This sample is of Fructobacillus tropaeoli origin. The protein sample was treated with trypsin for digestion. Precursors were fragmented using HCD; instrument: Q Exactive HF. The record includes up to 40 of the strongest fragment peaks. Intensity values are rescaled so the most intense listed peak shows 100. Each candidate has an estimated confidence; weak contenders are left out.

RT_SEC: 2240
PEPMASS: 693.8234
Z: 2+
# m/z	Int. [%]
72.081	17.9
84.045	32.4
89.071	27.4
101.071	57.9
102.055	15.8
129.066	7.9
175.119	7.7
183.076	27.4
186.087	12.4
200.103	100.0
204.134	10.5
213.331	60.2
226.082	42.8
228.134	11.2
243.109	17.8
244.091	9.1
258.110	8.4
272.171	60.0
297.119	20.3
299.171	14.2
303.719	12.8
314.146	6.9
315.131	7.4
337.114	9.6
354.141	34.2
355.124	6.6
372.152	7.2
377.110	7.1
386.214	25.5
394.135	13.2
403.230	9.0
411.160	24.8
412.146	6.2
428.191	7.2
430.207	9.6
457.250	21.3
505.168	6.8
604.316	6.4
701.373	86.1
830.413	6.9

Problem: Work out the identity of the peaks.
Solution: 84.045 = imm. E-H2O | 101.071 = imm. Q | 102.055 = a1 | 175.119 = y1 | 186.087 = int. QG | 226.082 = b2-H2O | 243.109 = int. NQ | 244.091 = b2 | 258.110 = int. QE | 272.171 = y2 | 297.119 = int. GQE-H2O | 314.146 = int. QGQ | 315.131 = int. GQE | 354.141 = b3-H2O | 355.124 = b3-NH3 | 372.152 = b3 | 386.214 = y3 | 411.160 = b4-H2O | 412.146 = b4-NH3 | 430.207 = int. PFAN | 457.250 = y4 | 604.316 = y5 | 701.373 = y6 | 830.413 = y7

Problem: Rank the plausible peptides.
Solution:
  ENQGQEPFANPR | confident

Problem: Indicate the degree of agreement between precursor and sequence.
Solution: Calculation gives m/z 693.8235, hence an error of -0.1 ppm.

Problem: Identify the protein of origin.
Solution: DNA ligase (ligA, A0ABM9MZ02), residues 196 to 207.

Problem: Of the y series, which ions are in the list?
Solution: y1, y2, y3, y4, y5, y6 and y7.

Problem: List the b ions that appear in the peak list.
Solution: b2 and b3.